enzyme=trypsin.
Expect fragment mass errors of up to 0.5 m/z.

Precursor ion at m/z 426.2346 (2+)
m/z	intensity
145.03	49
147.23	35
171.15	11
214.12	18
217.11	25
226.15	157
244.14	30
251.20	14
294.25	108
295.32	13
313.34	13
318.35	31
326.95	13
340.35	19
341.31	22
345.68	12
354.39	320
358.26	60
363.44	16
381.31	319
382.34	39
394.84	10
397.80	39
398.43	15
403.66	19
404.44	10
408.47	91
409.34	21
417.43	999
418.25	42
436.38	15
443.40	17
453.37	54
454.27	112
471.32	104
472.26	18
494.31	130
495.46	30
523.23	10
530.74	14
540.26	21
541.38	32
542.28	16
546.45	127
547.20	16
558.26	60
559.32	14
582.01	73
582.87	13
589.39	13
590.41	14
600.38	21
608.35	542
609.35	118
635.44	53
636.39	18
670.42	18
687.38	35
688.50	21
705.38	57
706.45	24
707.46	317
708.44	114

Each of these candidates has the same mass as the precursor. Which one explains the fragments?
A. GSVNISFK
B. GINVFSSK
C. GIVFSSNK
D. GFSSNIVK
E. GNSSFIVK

Choice A (GSVNISFK).

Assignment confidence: 0.99
Fragment assignments: y1 at 147.23 | y2 at 294.25 | y3 at 381.31 | y4 at 494.31 | y5 at 608.35 | y6 at 707.46 | y6++ at 354.39 | y7++ at 397.80 | b2 at 145.03 | b3 at 244.14 | b4 at 358.26 | b5 at 471.32 | b6 at 558.26 | b7 at 705.38 | b3-H2O at 226.15 | b5-H2O at 453.37 | b5-NH3 at 454.27 | b6-H2O at 540.26 | b6-NH3 at 541.38 | b7-H2O at 687.38 | precursor-H2O++ at 417.43 | y3 iso1 at 382.34 | b5 iso1 at 472.26 | y4 iso1 at 495.46 | b6 iso1 at 559.32 | y5 iso1 at 609.35 | b7 iso1 at 706.45 | y6 iso1 at 708.44